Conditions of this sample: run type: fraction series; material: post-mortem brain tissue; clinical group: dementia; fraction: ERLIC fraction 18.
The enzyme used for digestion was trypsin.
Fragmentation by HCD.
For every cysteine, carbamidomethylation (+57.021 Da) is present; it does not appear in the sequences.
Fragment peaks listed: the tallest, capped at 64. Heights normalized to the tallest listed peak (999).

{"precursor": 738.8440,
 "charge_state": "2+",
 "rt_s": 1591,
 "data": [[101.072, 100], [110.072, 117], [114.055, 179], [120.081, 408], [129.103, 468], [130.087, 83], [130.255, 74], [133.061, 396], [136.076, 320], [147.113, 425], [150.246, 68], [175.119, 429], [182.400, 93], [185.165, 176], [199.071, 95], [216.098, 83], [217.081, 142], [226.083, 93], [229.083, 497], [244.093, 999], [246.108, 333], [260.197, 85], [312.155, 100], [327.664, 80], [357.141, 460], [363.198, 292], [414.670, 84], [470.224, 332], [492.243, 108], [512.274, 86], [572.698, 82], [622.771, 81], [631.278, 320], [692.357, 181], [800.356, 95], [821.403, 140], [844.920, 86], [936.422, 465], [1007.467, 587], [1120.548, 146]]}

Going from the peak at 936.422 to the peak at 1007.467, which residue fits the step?
A residue mass of 71.037, that of alanine (A), matches the observed gap of 71.045.

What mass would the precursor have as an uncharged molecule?
First m/z − 1.00728, then × 2: 1475.673 Da.

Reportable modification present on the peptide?
Yes - acetylation on the N-terminus.

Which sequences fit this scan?
(+42.01)-ADQLADESLESTR
Confidence: confident

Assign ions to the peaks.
{"y1": 175.119, "y3": 363.198, "y4": 492.243, "y6": 692.357, "y7": 821.403, "y8": 936.422, "y9": 1007.467, "y10": 1120.548, "b1": 114.055, "b2": 229.083, "b3": 357.141, "b4": 470.224, "int. ES-H2O": 199.071, "int. DQ-CO": 216.098, "int. ES": 217.081, "int. DQ": 244.093, "Q immonium": 101.072}